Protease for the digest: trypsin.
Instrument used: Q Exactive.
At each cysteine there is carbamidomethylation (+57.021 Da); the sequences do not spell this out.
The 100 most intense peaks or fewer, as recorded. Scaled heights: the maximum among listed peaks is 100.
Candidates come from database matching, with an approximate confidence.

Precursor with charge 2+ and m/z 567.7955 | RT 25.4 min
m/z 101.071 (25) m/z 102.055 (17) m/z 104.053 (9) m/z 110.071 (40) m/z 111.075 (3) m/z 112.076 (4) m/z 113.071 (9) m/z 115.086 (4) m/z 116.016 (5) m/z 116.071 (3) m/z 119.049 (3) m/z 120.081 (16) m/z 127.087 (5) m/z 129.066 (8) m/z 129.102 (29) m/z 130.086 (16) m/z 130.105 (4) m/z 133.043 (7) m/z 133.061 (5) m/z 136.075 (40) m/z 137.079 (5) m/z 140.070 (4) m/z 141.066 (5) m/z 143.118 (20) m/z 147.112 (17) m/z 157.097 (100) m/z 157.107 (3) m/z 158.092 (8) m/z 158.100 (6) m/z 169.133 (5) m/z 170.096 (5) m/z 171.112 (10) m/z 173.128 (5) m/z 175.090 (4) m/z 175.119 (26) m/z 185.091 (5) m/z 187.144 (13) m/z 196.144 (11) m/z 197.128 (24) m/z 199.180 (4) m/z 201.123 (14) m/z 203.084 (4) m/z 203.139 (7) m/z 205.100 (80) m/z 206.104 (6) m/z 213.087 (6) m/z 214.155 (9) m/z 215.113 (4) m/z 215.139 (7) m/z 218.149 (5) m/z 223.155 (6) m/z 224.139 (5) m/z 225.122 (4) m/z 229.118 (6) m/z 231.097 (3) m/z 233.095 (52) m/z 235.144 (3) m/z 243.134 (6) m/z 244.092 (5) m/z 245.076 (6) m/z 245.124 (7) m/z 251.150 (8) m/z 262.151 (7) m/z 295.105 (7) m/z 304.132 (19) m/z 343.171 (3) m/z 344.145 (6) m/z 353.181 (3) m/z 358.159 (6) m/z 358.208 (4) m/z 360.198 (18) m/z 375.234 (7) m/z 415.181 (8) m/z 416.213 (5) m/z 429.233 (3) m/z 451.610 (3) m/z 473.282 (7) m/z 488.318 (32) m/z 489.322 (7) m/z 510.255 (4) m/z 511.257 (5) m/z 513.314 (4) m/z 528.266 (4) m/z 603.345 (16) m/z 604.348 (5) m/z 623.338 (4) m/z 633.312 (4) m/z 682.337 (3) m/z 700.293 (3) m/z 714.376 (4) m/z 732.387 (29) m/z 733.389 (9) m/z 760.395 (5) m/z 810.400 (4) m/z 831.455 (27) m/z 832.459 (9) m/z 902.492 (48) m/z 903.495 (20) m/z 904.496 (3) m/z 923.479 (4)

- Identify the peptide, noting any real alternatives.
  #1 TMAVEDIISR (99%)

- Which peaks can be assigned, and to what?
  {"175.119": "y1+", "262.151": "y2+", "375.234": "y3+", "488.318": "y4+", "603.345": "y5+", "732.387": "y6+", "831.455": "y7+", "902.492": "y8+", "233.095": "b2+", "304.132": "b3+", "157.107": "y1-H2O+", "158.092": "y1-NH3+", "245.124": "y2-NH3+", "358.208": "y3-NH3+", "714.376": "y6-H2O+", "205.100": "a2+", "344.145": "int(VED)", "358.159": "int(EDI)", "415.181": "int(AVED)", "429.233": "int(DIIS)", "102.055": "E immonium", "104.053": "M immonium", "206.104": "a2+ M+1", "489.322": "y4+ M+1", "604.348": "y5+ M+1", "733.389": "y6+ M+1", "832.459": "y7+ M+1", "903.495": "y8+ M+1", "904.496": "y8+ M+2"}

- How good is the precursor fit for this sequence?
  The mass error is +1.2 ppm, as the calculated m/z is 567.7948.

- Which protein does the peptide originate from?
  Complement C8 alpha chain (C8A, A0A5F5PQS3), residues 418 to 427.

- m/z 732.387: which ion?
  Identity of m/z 732.387: y6+ - the last 6 residues (EDIISR), charge 1+.

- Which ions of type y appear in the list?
  y1, y2, y3, y4, y5, y6, y7 and y8.